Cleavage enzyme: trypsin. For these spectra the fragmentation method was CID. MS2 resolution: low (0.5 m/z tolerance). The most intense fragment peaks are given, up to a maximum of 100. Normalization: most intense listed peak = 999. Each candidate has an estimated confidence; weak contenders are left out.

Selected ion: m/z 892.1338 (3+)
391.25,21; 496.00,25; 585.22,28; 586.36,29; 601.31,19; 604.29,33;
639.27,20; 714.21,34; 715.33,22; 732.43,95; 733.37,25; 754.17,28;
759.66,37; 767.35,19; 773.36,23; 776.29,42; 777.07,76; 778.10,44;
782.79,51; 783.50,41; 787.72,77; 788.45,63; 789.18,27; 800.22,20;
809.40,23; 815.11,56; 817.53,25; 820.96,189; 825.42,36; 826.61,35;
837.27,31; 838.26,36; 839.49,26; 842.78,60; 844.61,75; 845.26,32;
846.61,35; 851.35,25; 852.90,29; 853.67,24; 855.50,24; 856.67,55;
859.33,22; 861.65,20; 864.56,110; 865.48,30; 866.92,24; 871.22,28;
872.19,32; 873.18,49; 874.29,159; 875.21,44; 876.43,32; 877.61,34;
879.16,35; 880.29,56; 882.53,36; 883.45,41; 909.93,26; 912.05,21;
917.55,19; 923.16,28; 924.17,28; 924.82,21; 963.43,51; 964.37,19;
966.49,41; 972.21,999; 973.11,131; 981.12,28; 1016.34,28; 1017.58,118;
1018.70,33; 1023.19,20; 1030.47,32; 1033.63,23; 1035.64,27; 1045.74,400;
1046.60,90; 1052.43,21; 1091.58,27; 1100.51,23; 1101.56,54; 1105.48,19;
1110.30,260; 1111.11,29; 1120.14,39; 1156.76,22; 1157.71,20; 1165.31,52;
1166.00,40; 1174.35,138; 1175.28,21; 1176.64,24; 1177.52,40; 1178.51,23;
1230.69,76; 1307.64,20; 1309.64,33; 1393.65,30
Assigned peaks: 972.21 is y18^2 | 1045.74 is y19^2 +F | 1110.30 is y20^2 +E | 1174.35 is y21^2 +Q | 820.96 is y22^3 +L | 585.22 is b5 | 732.43 is b6 +F | 1100.51 is b10 | 733.37 is b6 isotope
Potential peptides:
- TLLQEFPSALGPDTVDAYLFHLAR [secure]
PTMs: none; Monoisotopic mass: 2673.3803 Da; Mass error: -0.3 ppm; Intensity explained: 38%; Backbone bonds with an ion: 6 of 23; Residues the ladder does not order: T1-L2, P7-L10, G11-R24